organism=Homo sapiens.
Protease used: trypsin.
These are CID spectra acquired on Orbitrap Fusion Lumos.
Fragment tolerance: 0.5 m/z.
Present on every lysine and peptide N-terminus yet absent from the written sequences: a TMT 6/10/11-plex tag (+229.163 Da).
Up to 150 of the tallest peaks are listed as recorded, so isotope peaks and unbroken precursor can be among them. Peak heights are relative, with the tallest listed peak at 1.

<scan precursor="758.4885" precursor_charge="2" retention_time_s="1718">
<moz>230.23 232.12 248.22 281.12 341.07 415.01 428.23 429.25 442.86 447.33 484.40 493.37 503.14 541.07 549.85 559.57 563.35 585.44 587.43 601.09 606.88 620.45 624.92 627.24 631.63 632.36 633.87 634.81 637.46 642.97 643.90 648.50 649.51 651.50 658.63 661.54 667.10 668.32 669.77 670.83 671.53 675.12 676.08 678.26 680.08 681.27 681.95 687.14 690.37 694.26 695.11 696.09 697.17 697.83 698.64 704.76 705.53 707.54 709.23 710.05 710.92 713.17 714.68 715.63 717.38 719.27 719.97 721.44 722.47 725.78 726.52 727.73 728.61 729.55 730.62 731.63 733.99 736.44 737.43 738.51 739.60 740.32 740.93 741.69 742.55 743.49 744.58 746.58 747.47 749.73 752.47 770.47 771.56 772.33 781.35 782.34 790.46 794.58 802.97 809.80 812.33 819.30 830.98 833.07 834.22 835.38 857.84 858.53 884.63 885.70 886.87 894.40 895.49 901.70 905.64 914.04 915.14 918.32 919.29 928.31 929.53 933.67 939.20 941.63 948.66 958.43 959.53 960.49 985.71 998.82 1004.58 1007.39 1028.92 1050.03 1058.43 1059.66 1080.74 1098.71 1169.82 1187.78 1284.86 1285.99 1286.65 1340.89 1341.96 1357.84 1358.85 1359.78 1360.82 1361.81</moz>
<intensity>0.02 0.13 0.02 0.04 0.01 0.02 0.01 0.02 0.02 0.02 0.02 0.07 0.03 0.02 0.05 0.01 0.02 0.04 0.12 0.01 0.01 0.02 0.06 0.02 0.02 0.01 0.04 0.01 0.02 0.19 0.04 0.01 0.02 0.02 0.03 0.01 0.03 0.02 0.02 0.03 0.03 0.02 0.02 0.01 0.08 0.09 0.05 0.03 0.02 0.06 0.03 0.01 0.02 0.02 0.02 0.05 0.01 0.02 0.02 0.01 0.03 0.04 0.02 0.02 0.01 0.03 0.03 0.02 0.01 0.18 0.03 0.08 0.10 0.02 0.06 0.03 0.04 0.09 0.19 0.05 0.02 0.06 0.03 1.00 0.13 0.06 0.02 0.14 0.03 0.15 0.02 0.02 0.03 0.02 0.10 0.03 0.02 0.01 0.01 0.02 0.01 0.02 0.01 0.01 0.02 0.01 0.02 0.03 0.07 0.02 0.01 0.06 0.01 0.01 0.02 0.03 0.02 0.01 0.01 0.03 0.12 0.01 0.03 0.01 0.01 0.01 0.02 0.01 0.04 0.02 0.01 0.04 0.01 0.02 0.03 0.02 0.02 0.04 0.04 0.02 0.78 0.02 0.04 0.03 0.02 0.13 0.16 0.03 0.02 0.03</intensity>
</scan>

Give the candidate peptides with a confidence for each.
KALLTLADGR, almost certain

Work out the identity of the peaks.
232.12 y2 | 587.43 b1 | 642.97 b8++ | 749.73 prec-H2O++ | 771.56 b3 | 858.53 y8 | 884.63 b4 | 885.70 b4 iso1 | 929.53 y9 | 985.71 b5 | 1098.71 b6 | 1169.82 b7 | 1284.86 b8 | 1285.99 b8 iso1

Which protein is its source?
Annexin A3 (ANXA3, P12429), residues 154 to 163.

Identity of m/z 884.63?
The peak at m/z 884.63 is b4: the first 4 residues (KALL), charge 1+.

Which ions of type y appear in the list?
y2, y8 and y9.

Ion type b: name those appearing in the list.
b1, b3, b4, b5, b6, b7 and b8.